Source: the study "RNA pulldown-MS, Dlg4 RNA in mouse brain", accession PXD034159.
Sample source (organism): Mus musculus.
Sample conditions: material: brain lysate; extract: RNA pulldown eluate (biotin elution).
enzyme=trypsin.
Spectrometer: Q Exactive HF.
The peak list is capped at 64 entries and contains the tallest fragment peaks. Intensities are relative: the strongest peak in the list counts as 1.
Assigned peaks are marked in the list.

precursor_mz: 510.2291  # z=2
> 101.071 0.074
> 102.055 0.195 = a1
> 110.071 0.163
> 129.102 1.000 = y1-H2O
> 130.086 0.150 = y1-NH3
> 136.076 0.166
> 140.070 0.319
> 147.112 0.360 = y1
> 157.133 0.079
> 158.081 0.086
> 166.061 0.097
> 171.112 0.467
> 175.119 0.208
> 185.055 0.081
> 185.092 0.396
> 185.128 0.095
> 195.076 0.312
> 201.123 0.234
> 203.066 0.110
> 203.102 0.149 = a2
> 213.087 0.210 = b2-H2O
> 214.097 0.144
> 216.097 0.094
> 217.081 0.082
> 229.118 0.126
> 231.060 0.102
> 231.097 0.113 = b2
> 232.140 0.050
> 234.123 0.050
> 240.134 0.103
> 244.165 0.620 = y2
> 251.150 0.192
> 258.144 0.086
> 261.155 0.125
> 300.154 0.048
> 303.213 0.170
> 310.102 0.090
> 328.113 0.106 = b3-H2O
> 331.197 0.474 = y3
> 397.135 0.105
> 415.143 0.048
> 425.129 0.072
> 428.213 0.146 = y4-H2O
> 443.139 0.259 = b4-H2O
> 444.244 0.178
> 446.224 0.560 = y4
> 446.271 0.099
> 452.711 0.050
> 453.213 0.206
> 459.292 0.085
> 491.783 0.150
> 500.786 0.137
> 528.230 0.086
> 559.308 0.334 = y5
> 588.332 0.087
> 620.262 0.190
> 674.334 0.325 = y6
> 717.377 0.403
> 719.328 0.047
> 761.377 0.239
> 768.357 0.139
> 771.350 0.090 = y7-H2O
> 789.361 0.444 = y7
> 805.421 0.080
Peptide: ETDDIDSPK (confidence 0.99)
Formula: C41H66N10O20 | Error: -1.8 ppm | Intensity explained: 45% | Observed mass: 1018.444 Da | Order taken from the database: E1-T2